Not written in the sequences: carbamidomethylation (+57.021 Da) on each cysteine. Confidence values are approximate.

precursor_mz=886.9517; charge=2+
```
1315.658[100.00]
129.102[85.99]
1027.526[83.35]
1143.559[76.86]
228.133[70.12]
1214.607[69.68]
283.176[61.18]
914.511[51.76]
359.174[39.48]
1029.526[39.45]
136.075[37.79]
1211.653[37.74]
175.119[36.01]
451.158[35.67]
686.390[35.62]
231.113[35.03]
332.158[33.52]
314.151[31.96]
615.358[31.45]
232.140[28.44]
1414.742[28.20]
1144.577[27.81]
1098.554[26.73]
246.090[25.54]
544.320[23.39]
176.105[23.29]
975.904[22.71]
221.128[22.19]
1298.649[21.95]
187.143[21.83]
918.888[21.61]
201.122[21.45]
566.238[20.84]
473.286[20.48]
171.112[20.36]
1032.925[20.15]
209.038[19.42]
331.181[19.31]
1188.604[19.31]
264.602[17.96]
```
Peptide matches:
* LGGMVTANDEVAAALQGR - very strong, 99%
Formula: C73H125N23O26S
Monoisotopic mass: 1771.8887 Da
Error: +0.1 ppm
Intensity explained: 52%
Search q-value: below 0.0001
Stretches of unproven order: L1-G2, E10-V11, L15-Q16
Peak labels:
y1: 175.119
y2: 232.140
y4: 473.286
y5: 544.320
y6: 615.358
y7: 686.390
y9: 914.511
y10: 1029.526
y11: 1143.559
y12: 1214.607
y13: 1315.658
y14: 1414.742
b2: 171.112
b3: 228.133
b4: 359.174
y13-17: 1298.649
a4: 331.181
int(VT): 201.122
int(GGM): 246.090

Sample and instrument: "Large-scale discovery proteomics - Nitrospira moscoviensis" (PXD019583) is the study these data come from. Organism of origin: Nitrospira moscoviensis. Proteins were proteolysed with trypsin. What were the spectra measured on? Q Exactive.